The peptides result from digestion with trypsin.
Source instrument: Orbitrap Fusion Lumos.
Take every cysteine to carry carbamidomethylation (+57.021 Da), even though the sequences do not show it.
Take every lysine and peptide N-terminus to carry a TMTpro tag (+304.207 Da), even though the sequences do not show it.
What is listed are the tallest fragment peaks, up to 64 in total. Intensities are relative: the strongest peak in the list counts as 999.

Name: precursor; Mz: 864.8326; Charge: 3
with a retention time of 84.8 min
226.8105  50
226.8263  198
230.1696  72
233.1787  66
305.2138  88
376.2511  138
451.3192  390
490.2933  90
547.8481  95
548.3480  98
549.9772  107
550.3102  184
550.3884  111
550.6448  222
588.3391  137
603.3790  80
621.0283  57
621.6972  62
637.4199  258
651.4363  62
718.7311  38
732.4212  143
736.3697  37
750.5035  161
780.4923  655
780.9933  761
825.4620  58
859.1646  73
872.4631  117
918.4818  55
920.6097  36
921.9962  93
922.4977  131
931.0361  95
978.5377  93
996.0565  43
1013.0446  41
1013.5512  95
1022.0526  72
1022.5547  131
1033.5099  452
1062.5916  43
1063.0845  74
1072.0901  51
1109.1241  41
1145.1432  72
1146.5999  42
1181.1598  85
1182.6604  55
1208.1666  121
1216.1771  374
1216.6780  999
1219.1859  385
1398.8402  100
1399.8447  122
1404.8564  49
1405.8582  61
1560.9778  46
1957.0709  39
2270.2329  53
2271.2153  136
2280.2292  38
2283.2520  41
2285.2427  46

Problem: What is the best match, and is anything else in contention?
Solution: ANLEGEDIREGLAAVISVK (confidence 0.99)

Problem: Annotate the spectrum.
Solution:
305.2138  whole tag
376.2511  b1
451.3192  y1
490.2933  b2
550.3884  y2
603.3790  b3
637.4199  y3
732.4212  b4
736.3697  b11-NH3++
750.5035  y4
780.4923  y12++
780.9933  y12++ isotope
859.1646  precursor-NH3+++
872.4631  b14++
918.4818  b6
920.6097  y6
921.9962  b15++
922.4977  b15++ isotope
931.0361  y15++
978.5377  b16++
1013.0446  b17-H2O++
1013.5512  b17-H2O++ isotope
1022.0526  b17++
1022.5547  b17++ isotope
1033.5099  b7
1062.5916  b18-H2O++
1063.0845  b18-NH3++
1109.1241  y18++
1146.5999  b8